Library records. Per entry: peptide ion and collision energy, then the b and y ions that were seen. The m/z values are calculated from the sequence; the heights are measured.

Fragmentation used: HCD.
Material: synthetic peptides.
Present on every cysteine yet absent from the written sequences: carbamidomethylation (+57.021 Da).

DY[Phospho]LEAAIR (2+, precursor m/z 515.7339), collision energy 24
(175.1190,0.24)(y1) (288.2030,0.17)(y2) (336.7056,0.02)(y6²⁺) (359.0639,1.00)(b2) (359.2401,0.34)(y3)
(430.2773,0.59)(y4) (472.1479,0.38)(b3) (559.3198,0.69)(y5) (601.1906,0.18)(b4) (672.2277,0.07)(b5)
(672.4039,0.81)(y6) (743.2648,0.08)(b6) (856.3488,0.04)(b7) (915.4335,0.03)(y7)

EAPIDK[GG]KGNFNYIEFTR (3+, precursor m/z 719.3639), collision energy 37
(175.1190,0.35)(y1) (201.0870,0.19)(b2) (276.1666,0.11)(y2) (423.2350,0.45)(y3) (552.2776,1.00)(y4)
(665.3617,1.00)(y5) (694.8515,0.12)(y11²⁺) (815.9205,0.07)(y12²⁺) (828.4250,0.77)(y6) (873.4339,0.10)(y13²⁺)
(942.4680,0.50)(y7) (978.5023,0.04)(y15²⁺) (1089.5364,0.21)(y8) (1203.5793,0.09)(y9) (1260.6007,0.61)(y10)
(1388.6957,0.21)(y11)

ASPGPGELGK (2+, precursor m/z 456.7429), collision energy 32
(147.1128,0.03)(y1) (159.0764,0.09)(b2) (204.1343,0.05)(y2) (300.6712,0.17)(y6²⁺) (317.2183,0.06)(y3)
(329.1819,0.02)(y7²⁺) (377.7083,1.00)(y8²⁺) (421.2243,0.03)(y9²⁺) (446.2609,0.01)(y4) (503.2824,0.04)(y5)
(600.3351,0.30)(y6) (657.3566,0.41)(y7) (754.4094,0.20)(y8)

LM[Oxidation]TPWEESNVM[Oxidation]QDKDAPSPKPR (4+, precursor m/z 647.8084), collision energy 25
(249.1634,0.03)(y4²⁺) (261.1267,0.35)(b2) (341.2057,0.03)(y6²⁺) (362.1744,0.28)(b3) (376.7243,0.12)(y7²⁺)
(497.3195,0.03)(y4) (498.2853,0.01)(y9²⁺) (562.6140,0.03)(y15³⁺) (605.6282,0.04)(y16³⁺) (645.3065,0.01)(b5)
(648.6425,0.06)(y17³⁺) (681.4042,0.04)(y6) (693.3457,0.08)(y12²⁺) (710.6689,0.08)(y18³⁺) (742.8799,0.03)(y13²⁺)
(743.0198,1.00)(y19³⁺) (752.4413,0.01)(y7) (774.3491,0.01)(b6) (776.7023,0.94)(y20³⁺) (799.9014,0.03)(y14²⁺)
(825.7142,0.03)(y21³⁺) (843.4174,0.04)(y15²⁺) (907.9387,0.04)(y16²⁺) (918.8926,0.03)(b15²⁺) (972.4600,0.06)(y17²⁺)
(1065.4996,0.03)(y18²⁺)

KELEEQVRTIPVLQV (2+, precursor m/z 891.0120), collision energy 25
(246.1448,0.19)(y2) (359.2289,0.12)(y3) (555.3501,0.62)(y5) (613.8406,0.12)(b10²⁺) (662.3670,0.06)(b11²⁺)
(711.9012,0.31)(b12²⁺) (768.4432,0.56)(b13²⁺) (832.4725,1.00)(b14²⁺) (925.5829,0.12)(y8) (1226.6740,0.44)(b10)
(1422.7952,0.06)(b12)

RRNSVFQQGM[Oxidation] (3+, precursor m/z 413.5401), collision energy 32
(157.1084,0.02)(b2²⁺) (166.0532,0.69)(y1) (214.1299,0.03)(b3²⁺) (223.0747,0.25)(y2) (257.6459,0.11)(b4²⁺)
(307.1801,0.21)(b5²⁺) (380.7143,0.68)(b6²⁺) (444.7436,1.00)(b7²⁺) (508.7729,0.37)(b8²⁺) (537.2836,0.24)(b9²⁺)
(541.7560,0.02)(y9²⁺) (613.3528,0.05)(b5) (760.4213,0.05)(b6) (888.4799,0.07)(b7)

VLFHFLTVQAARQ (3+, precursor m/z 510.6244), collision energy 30
(147.0764,0.04)(y1) (213.1598,0.11)(b2) (287.1588,0.05)(y5²⁺) (303.1775,0.07)(y2) (374.2146,0.27)(y3)
(445.2518,0.94)(y4) (497.2871,0.07)(b4) (573.3104,1.00)(y5) (585.8226,0.05)(y10²⁺) (644.3555,0.14)(b5)
(659.3568,0.05)(y11²⁺) (672.3787,0.19)(y6) (757.4396,0.17)(b6) (773.4265,0.07)(y7) (858.4872,0.21)(b7)

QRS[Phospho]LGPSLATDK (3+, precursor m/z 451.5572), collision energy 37
(147.1128,1.00)(y1) (262.1397,0.30)(y2) (285.1670,0.08)(b2) (363.1874,0.33)(y3) (366.2003,0.12)(y7²⁺)
(434.2245,0.42)(y4) (451.2531,0.18)(y9²⁺) (547.3086,0.30)(y5) (634.3406,0.32)(y6) (731.3934,0.20)(y7)
(788.4149,0.05)(y8)